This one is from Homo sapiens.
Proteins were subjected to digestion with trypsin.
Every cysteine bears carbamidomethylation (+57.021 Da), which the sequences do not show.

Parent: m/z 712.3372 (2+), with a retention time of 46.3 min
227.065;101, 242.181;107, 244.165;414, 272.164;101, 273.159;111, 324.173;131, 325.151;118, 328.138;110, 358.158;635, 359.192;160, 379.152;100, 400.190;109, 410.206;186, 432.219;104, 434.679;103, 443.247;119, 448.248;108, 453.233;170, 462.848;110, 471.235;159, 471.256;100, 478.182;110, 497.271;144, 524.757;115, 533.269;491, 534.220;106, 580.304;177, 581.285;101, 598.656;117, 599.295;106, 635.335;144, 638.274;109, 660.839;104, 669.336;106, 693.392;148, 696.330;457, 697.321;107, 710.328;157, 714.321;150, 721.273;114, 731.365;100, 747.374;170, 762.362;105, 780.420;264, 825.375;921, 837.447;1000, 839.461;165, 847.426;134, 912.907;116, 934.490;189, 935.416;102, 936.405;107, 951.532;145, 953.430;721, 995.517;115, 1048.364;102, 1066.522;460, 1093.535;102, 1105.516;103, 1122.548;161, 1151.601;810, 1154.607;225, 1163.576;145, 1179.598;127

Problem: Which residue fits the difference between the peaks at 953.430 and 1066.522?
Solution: A difference of 113.092 is observed; it matches leucine or isoleucine (L/I), residue mass 113.084.

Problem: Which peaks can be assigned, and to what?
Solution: 432.219 y3 | 533.269 y4 | 696.330 y5 | 825.375 y6 | 953.430 y7 | 1066.522 y8 | 1179.598 y9 | 358.158 b3 | 599.295 b5 | 935.416 y7-18 | 936.405 y7-17 | 524.757 y8-18^2 | 227.065 b2-18 | 453.233 b4-18 | 581.285 b5-18 | 710.328 b6-18

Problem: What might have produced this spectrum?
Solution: EDLLQEYTEQR 99%

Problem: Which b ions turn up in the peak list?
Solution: b3 and b5.

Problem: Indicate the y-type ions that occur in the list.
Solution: y3, y4, y5, y6, y7, y8 and y9.

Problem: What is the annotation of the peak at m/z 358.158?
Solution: mz=358.158; ion=b3; description=the first 3 residues (EDL), charge 1+